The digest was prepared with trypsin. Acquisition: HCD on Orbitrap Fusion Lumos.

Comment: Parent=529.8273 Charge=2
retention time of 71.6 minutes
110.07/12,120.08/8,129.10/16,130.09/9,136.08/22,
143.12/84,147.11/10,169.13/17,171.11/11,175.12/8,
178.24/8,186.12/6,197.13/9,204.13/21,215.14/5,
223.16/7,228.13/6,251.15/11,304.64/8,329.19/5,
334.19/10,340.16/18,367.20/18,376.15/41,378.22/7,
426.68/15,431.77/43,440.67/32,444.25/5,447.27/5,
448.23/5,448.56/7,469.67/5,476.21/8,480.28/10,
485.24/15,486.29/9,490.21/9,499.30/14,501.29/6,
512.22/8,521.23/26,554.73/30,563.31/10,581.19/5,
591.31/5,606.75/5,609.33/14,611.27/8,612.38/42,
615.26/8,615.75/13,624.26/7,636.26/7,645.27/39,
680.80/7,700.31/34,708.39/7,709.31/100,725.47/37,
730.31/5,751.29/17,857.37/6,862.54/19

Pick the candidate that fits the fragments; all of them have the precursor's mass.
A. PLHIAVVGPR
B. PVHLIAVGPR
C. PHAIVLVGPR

Answer: B

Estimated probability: 99%
Labelled peaks:
110.07: immonium H
169.13: a(2)+
175.12: y(1)+
197.13: b(2)+
329.19: y(3)+
334.19: b(3)+
431.77: y(8)++
447.27: b(4)+
499.30: y(5)+
612.38: y(6)+
725.47: y(7)+